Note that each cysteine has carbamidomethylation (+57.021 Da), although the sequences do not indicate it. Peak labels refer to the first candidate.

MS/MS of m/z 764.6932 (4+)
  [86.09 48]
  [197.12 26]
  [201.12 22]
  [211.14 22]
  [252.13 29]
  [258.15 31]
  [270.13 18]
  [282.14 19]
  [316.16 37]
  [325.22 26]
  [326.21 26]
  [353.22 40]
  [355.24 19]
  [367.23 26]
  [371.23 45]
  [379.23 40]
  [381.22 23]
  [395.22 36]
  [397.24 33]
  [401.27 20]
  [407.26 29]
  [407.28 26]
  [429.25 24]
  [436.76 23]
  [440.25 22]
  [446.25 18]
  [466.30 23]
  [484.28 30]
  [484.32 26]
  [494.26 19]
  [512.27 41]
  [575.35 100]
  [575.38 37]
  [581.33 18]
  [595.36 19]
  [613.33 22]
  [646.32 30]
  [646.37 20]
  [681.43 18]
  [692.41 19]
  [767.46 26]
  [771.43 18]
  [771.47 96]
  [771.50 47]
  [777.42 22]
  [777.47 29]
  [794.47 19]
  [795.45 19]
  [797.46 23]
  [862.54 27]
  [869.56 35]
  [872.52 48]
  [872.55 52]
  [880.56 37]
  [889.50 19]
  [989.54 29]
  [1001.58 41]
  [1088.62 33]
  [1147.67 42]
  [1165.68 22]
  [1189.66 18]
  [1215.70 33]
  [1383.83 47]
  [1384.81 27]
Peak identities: 575.35 is y5, 771.47 is y7, 872.52 is y8, 436.76 is y8(2+), 1001.58 is y9, 1215.70 is y11, 692.41 is y13(2+), 797.46 is y15(2+), 889.50 is y17(2+), 1088.62 is y21(2+), 258.15 is b3, 371.23 is b4, 484.32 is b5, 880.56 is b9, 1165.68 is b12, 353.22 is b4-H2O, 466.30 is b5-H2O, 862.54 is b9-H2O, 1147.67 is b12-H2O, 282.14 is internal-PSP, 316.16 is internal-PAF, 395.22 is internal-LPSP, 429.25 is internal-PAFL, 512.27 is internal-PATLE, 86.09 is L/I immonium
Peptide call: LGSLLPVLSPTSLPSPLPATLETPVPAFLK, 0.90
Modified residues: none
Formula: C145H239N31O40
Calculated mass: 3054.7621 Da
Precursor mass error: -6.0 ppm
Share of listed intensity explained: 48%
Bonds covered: 13 of 29
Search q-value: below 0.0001
Protein: Nestin (NES, P48681)
Position in protein: 344-373
Protein's organism: Homo sapiens
Order taken from the database: L1-S3, P6-S9, P10-S12, P14-S15, P16-L17, P18-A19, T20-L21, P24-V25, P26-K30

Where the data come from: The material is from Homo sapiens. Shotgun proteome profiling of a human induced pluripotent stem cell line using a long monolithic silica C18 column without prefractionation. Replicate injections were measured to build a protein database; no experimental comparison is designed. Sample conditions: material: induced pluripotent stem cells; strain: 32R1-P32. Digest: trypsin. The spectra were recorded on TripleTOF 5600.